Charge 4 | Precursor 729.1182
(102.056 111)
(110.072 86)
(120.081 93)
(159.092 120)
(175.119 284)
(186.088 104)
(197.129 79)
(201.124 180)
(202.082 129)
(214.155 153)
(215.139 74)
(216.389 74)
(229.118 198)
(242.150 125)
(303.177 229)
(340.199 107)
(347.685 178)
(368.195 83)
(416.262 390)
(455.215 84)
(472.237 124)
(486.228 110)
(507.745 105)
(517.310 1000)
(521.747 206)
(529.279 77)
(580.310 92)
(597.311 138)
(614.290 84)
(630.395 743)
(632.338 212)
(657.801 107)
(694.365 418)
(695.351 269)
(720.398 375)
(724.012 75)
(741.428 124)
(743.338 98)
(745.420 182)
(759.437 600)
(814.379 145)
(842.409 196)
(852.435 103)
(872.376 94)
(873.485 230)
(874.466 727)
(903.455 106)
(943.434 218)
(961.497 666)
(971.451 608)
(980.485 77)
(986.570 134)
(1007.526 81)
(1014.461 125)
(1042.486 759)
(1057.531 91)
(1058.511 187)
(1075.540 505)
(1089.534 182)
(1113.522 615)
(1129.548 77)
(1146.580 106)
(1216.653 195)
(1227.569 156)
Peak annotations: 175.119 -> y1 +R, 597.311 -> y5, 694.365 -> y6 +P, 347.685 -> y6++, 852.435 -> y8 +SA, 980.485 -> y9 +Q, 186.088 -> b2 +AN, 1007.526 -> b10, 102.056 -> immonium E, 159.092 -> immonium W
Proposed peptide: ANGNPKPTVQWMVNGEPLQSAPPNPNR, 90%
Modifications: none
Calculated monoisotopic mass: 2912.4352 Da
Precursor mass error: +2.9 ppm
Explained intensity: 11%
Bond coverage: 7 of 26
Protein's organism: Homo sapiens
Precursor neutral mass: 2912.444 Da
Order taken from the database: A1-N2, G3-Q10, W11-L18, S20-A21, P23-N26
Likely also present: VETLHDFEAANSDELTLQR (3+), giving 229.118 -> b2, 303.177 -> y2, 416.262 -> y3, 517.310 -> y4, 580.310 -> b5, 630.395 -> y5, 759.437 -> y6, 842.409 -> b7, 874.466 -> y7, 961.497 -> y8, 971.451 -> b8, 1042.486 -> b9, 1075.540 -> y9, 1113.522 -> b10, 1146.580 -> y10, 1227.569 -> b11

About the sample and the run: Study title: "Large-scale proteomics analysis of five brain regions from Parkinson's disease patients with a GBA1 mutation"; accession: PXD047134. The sample was prepared from Homo sapiens. Sample conditions: material: brain tissue; clinical group: idiopathic Parkinson's disease. Protease used: trypsin. Instrument: Q Exactive HF; fragmentation: HCD.